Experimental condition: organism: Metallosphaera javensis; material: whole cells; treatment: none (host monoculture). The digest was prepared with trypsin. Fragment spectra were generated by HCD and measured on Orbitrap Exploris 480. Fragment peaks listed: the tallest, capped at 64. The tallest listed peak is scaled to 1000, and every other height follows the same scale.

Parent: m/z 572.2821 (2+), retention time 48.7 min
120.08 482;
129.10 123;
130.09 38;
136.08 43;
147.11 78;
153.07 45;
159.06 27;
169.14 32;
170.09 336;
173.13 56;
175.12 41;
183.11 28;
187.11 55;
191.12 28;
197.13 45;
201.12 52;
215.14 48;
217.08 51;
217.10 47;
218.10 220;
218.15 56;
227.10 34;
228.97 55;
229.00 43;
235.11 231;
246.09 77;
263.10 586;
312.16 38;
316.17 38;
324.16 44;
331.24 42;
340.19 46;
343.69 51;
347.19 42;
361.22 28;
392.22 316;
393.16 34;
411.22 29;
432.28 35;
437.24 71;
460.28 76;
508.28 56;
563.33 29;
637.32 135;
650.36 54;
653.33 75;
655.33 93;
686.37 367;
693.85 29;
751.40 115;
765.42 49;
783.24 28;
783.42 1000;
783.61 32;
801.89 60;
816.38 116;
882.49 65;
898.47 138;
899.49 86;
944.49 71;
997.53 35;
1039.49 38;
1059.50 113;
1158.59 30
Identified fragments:
  147.11 y1
  218.15 y2
  331.24 y3
  432.28 y4
  563.33 y5
  650.36 y6
  751.40 y7
  898.47 y8
  246.09 b2
  393.16 b3
  129.10 y1-H2O
  130.09 y1-NH3
  201.12 y2-NH3
  218.10 a2
  120.08 immonium F
Best candidate: NMFTSMTLAK (99%)
Molecular formula: C49H82N12O15S2
Monoisotopic mass: 1142.5464 Da
Share of listed intensity explained: 24%
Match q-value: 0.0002
Likely interfering peptide: FDVPPELAEK, 2+, precursor 572.80. Ions: b2 263.10, y3 347.19, y4 460.28, y6 686.37, y7 783.42, y8 882.49